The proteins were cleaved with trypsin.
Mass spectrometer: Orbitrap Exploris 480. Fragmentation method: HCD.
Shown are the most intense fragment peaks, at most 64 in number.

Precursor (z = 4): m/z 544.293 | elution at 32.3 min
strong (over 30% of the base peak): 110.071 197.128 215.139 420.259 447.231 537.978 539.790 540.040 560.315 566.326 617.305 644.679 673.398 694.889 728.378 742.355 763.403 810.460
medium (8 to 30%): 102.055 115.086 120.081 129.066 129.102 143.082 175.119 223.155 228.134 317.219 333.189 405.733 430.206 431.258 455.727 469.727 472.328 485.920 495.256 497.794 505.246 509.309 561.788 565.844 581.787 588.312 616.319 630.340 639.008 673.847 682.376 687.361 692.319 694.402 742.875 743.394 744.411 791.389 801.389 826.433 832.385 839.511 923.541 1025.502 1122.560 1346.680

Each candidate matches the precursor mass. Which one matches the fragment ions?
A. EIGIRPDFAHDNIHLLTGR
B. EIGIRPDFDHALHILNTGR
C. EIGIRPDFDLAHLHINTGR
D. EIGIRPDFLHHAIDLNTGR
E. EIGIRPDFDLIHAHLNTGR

Chosen: B (EIGIRPDFDHALHILNTGR).

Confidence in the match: 99%
Peak annotations: a1 at 102.055 | Imm-H at 110.071 | Imm-F at 120.081 | y1 at 175.119 | a2 at 215.139 | int. LN at 228.134 | y3 at 333.189 | y7^2 at 405.733 | y4-NH3 at 430.206 | y4 at 447.231 | y9^2 at 497.794 | precursor-H2O^4 at 539.790 | precursor-NH3^4 at 540.040 | y5 at 560.315 | y10^2 at 566.326 | b10-H2O^2 at 581.787 | b11-H2O^2 at 617.305 | y17^3 at 644.679 | y6 at 673.398 | b12-H2O^2 at 673.847 | y18^3 at 682.376 | b13-NH3^2 at 742.875 | b7-H2O at 763.403 | y7 at 810.460 | y8 at 923.541 | b9-H2O at 1025.502 | b12-H2O at 1346.680